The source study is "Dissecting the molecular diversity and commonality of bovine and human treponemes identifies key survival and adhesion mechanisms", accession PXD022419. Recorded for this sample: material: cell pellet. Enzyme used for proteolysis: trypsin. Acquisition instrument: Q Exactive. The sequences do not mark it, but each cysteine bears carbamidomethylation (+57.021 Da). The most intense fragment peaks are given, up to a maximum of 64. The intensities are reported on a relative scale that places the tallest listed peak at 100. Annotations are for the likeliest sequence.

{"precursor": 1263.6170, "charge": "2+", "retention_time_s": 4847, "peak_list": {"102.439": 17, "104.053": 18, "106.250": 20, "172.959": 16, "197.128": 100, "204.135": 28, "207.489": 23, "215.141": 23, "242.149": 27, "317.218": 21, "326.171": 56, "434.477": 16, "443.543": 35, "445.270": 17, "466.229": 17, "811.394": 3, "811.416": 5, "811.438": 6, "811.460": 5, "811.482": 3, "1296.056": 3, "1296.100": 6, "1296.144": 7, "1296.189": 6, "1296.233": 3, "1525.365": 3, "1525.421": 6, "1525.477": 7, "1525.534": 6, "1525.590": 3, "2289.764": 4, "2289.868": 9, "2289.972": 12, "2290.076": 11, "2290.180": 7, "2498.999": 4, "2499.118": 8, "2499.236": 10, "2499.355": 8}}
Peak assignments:
y2+ +GK 204.135
y3+ +I 317.218
y4+ +Q 445.270
b2+ +LT 215.141
b2-H2O+ 197.128
b3-H2O+ 326.171
IQ internal 242.149
immonium M 104.053
Putative peptide: LTEISALMTDSMDEMTAGAIQIGK (0.60)
Neutral mass: 2525.219 Da